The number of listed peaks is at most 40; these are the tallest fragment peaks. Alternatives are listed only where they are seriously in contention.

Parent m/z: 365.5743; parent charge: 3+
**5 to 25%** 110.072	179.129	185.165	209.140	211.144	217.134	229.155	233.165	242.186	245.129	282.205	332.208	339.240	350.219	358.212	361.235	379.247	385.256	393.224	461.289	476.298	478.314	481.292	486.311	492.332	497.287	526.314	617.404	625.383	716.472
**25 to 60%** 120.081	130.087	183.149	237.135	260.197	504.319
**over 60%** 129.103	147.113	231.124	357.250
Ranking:
  IKHVLFPLK: 0.99
Mods: none
Monoisotopic mass: 1093.7012 Da
Precursor error: -0.1 ppm
Share of listed intensity explained: 78%
Cleavages seen: 7 of 8
Taxon: Homo sapiens
Stretches of unproven order: I1-K2
Assignments: 110.07 (Imm-H) | 120.08 (Imm-F) | 129.10 (y1-H2O) | 130.09 (y1-NH3) | 147.11 (y1) | 179.13 (y3 2+) | 183.15 (internal PL-CO) | 209.14 (internal HV-CO) | 211.14 (internal PL) | 217.13 (internal FP-CO) | 237.14 (internal HV) | 242.19 (b2) | 245.13 (internal FP) | 260.20 (y2) | 339.24 (y3-H2O) | 350.22 (internal HVL) | 357.25 (y3) | 358.21 (internal LFP) | 361.24 (b3-H2O) | 379.25 (b3) | 461.29 (b4-NH3) | 478.31 (b4) | 486.31 (y4-H2O) | 497.29 (internal HVLF) | 504.32 (y4) | 617.40 (y5) | 716.47 (y6)

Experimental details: Material from Homo sapiens was analysed. MS2 fragmentation method: HCD.